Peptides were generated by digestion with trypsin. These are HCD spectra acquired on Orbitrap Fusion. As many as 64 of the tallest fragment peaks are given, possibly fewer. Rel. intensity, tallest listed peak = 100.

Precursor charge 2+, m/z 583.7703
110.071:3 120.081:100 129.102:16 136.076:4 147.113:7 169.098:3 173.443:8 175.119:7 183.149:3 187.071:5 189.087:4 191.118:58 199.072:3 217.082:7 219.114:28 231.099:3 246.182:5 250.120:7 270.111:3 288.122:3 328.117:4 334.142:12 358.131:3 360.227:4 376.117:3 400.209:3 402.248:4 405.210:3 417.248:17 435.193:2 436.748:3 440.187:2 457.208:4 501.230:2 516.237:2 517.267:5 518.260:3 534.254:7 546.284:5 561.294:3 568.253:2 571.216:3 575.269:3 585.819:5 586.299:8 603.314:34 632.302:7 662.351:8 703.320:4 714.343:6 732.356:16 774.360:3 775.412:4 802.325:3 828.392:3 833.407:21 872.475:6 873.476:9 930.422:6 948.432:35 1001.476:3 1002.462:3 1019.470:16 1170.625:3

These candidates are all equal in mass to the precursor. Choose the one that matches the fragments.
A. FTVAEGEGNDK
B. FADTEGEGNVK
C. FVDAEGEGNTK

Answer: B (FADTEGEGNVK).

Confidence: almost certain
Ions assigned: y1 = 147.113 | y2 = 246.182 | y3 = 360.227 | y4 = 417.248 | y6 = 603.314 | y7 = 732.356 | y8 = 833.407 | y9 = 948.432 | y10 = 1019.470 | b2 = 219.114 | b3 = 334.142 | b4 = 435.193 | y1-H2O = 129.102 | y7-H2O = 714.343 | y9-H2O = 930.422 | y10-H2O++ = 501.230 | a2 = 191.118 | AD internal = 187.071 | DT-CO internal = 189.087 | DT-H2O internal = 199.072 | DT internal = 217.082 | TE internal = 231.099 | ADT-H2O internal = 270.111 | ADT internal = 288.122 | Imm-F = 120.081